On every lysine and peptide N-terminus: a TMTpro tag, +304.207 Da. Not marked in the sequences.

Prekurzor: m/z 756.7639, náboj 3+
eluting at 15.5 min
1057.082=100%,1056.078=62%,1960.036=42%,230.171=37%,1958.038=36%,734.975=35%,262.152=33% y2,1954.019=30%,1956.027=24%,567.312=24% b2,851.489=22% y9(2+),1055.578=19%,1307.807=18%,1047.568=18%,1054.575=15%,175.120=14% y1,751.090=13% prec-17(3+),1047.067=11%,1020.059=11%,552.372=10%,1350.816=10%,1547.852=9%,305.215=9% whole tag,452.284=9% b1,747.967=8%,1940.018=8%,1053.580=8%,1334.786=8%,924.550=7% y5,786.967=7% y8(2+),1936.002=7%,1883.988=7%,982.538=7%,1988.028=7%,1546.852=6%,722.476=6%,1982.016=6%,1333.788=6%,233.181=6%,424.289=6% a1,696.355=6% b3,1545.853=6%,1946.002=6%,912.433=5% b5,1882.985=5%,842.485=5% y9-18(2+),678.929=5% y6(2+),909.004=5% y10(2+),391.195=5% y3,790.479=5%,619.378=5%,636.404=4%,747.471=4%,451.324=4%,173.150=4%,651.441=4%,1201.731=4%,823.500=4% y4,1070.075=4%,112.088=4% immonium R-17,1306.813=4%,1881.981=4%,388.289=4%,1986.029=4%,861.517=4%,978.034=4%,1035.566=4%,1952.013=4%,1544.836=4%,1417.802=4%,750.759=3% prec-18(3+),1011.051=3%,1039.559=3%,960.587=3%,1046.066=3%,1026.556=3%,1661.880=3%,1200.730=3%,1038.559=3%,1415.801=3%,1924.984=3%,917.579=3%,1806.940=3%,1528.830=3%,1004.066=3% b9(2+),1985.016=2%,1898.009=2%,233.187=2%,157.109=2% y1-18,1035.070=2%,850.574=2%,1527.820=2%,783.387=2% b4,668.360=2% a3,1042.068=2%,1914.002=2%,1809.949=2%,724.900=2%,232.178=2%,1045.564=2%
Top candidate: FDESEKTKESR
P(correct): 99%
Calculated mass: 2267.2579 Da | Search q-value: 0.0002 | Protein's organism: Mus musculus | Measured neutral mass: 2267.270 Da | Residues whose order the peaks leave open: none

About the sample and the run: This one is from Mus musculus. Experimental condition: run type: fraction series; material: liver; fraction: 40. Digestion was done with trypsin. Fragmentation by HCD; spectra measured on Orbitrap Exploris 480.